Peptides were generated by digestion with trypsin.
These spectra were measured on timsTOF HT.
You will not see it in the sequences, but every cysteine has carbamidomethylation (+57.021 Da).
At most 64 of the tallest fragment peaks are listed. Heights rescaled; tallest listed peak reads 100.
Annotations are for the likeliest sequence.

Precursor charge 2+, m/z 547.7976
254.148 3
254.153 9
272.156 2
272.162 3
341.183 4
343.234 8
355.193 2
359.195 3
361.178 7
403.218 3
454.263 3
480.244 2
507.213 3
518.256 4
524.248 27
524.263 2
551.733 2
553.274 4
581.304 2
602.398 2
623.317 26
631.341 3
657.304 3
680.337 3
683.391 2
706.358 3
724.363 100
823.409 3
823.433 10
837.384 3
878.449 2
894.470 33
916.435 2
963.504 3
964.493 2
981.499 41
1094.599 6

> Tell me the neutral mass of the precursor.
1093.581 Da, found by subtracting 1.00728 from the m/z and multiplying the difference by 2.

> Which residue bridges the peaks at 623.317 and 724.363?
The peaks are 101.046 apart, matching threonine (T) with residue mass 101.048.

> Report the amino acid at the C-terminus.
That is arginine (R).

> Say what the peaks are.
524.25 y_4; 623.32 y_5 +V; 724.36 y_6 +T; 823.43 y_7 +V; 894.47 y_8 +A; 981.50 y_9 +S; 272.16 b_3 +ISA; 706.36 y_6-H2O; 403.22 y_7-H2O 2+; 254.15 b_3-H2O; 454.26 b_5-H2O; 359.20 int. SAVT

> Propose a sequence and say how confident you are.
ISAVTVYADR, high, 99%

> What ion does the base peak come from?
At m/z 724.363 the ion is y_6, which denotes the last 6 residues (TVYADR), charge 1+.

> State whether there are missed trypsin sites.
None present.

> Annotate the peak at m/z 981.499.
Ion: y_9. m/z: 981.499. Corresponds to the last 9 residues (SAVTVYADR), charge 1+.

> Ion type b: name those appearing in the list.
b3.